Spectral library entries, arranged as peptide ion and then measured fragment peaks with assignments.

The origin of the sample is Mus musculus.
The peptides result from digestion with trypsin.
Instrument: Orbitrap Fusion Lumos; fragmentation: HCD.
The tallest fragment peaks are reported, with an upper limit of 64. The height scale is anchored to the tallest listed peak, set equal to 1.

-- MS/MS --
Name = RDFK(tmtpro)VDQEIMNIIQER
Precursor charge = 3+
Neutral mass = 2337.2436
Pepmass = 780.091
mass/charge  I(rel)       Ion
101.071      0.055        imm. Q
105.057      0.040
110.071      0.073
112.087      0.068        imm. R-NH3
115.127      0.043
121.395      0.047
121.451      0.060
138.942      0.053
139.270      0.047
139.549      0.046
141.921      0.049
157.108      0.057        y1-H2O
158.093      0.103        y1-NH3
175.119      0.523        y1
178.254      0.336
178.264      1.000
185.092      0.064
210.025      0.070
214.776      0.057
229.009      0.069
230.170      0.115
272.136      0.139        b2
273.760      0.067
304.327      0.064
305.214      0.078        cleaved tag
366.469      0.065
388.289      0.074
397.183      0.076
428.260      0.075
450.183      0.109
451.321      0.180
470.585      0.074
497.312      0.070
533.304      0.711        b6^2
618.372      0.086
661.858      0.161        b8^2
685.284      0.105
704.403      0.123
718.401      0.127        b9^2
718.892      0.119
774.420      0.132        parent-NH3^3
774.750      0.289        parent-NH3^3+i
783.917      0.125        b10^2
820.412      0.083
827.438      0.080
840.939      0.343        b11^2
841.440      0.495        b11^2+i
875.453      0.174
897.482      0.124        b12^2
903.473      0.179        y7
910.488      0.120
911.484      0.188
937.482      0.081
1016.559     0.175        y8
1081.053     0.159
1082.554     0.213
1084.063     0.446
1089.563     0.305
1090.066     0.588
1092.072     0.878
1096.553     0.084
1106.069     0.088
1256.632     0.108        y10-NH3
1273.660     0.550        y10
Probability: 0.99